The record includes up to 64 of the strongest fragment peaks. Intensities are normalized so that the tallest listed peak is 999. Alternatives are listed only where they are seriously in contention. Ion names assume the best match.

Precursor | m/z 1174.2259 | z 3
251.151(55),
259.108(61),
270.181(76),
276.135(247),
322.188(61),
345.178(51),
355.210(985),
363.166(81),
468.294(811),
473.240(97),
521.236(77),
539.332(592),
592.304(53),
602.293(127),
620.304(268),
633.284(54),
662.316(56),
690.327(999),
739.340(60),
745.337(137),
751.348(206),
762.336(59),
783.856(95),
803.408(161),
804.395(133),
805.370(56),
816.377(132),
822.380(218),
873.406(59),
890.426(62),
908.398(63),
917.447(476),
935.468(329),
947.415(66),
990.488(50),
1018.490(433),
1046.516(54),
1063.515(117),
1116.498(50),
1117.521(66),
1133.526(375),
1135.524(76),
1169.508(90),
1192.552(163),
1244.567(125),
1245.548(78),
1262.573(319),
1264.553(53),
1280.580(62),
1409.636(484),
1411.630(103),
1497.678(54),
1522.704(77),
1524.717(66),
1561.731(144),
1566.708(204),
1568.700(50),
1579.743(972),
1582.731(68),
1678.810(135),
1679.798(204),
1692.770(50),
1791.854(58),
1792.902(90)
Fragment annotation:
690.327 y(6)
355.210 y(3)
1579.743 y(14)
468.294 y(4)
539.332 y(5)
1409.636 y(12)
917.447 y(8)
1018.490 y(9)
1133.526 y(10)
935.468 b(9)
1262.573 y(11)
620.304 b(6)
276.135 b(2)
822.380 b(8)
751.348 b(7)
1566.708 b(15)
1192.552 b(11)
803.408 y(7)
1561.731 y(14)-H2O
1678.810 y(15)
602.293 b(6)-H2O
1244.567 y(11)-H2O
1063.515 b(10)
363.166 b(3)
1245.548 y(11)-NH3
1522.704 y(13)
521.236 b(5)
270.181 int LVG
259.108 b(2)-NH3
322.188 int AIH
251.151 int IH
345.178 int SSAV
1116.498 y(10)-NH3
Likeliest peptide: FQSSAVMALQESSEAYLVGLFEDTNLC[Trioxidation]AIHAK
P(correct): 0.90
Close rivals: none found
Formula: C153H238N38O53S2; Theoretical neutral mass: 3519.6538 Da; Precursor mass error: +0.6 ppm; Bond coverage: 23 of 31; Protein: Histone H3-like (si:ch211-113a14.27, A0AC58IZ80); Protein positions: 85-116; Organism: Danio rerio; Observed mass: 3519.656 Da

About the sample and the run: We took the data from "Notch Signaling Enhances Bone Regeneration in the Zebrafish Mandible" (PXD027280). Species sampled: Danio rerio. Sample details: material: regenerating mandible tissue. Proteins were cut into peptides with trypsin. Instrument of acquisition: Q Exactive HF. The peak lists were processed by MaxQuant, which moves fragments of known charge to their 1+ m/z.